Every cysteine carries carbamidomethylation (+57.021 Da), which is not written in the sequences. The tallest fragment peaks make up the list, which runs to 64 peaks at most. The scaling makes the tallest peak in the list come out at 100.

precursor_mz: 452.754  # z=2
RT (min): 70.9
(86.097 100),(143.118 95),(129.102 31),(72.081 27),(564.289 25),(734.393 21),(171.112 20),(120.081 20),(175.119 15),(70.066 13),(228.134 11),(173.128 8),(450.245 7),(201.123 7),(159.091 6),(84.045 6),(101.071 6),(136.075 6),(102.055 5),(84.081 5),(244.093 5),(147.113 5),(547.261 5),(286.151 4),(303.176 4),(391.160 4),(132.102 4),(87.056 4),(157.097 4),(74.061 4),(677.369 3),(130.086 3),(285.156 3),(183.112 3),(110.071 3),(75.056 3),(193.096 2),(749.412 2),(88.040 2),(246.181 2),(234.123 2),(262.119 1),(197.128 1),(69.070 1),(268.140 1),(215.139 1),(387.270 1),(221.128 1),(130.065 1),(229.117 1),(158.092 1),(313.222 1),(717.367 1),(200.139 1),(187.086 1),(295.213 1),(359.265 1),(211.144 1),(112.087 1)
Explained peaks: y1 at 175.119 | y2 at 303.176 | y3 at 450.245 | y4 at 564.289 | y5 at 677.369 | y6 at 734.393 | b2 at 171.112 | b3 at 228.134 | y1-NH3 at 158.092 | y2-NH3 at 286.151 | y4-NH3 at 547.261 | y6-NH3 at 717.367 | a2 at 143.118 | a3 at 200.139 | internal NF-CO at 234.123 | internal NF at 262.119 | internal GIN at 285.156 | imm. Q-NH3 at 84.045 | imm. L/I at 86.097 | imm. N at 87.056 | imm. Q at 101.071 | imm. R-NH3 at 112.087 | imm. F at 120.081
Best candidate: GLGINFQR 0.99
Chemical formula: C40H65N13O11
Calculated monoisotopic mass: 903.4926 Da
Matched intensity: 68%
Bonds covered: 6 of 7
Protein match: Uncharacterized protein (LOC100330916, A0AC58G479)
Species: Danio rerio
Residues the ladder does not order: G1-L2

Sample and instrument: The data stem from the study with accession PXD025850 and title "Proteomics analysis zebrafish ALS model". Species: Danio rerio. The proteins had been digested by trypsin. Instrument used: Q Exactive.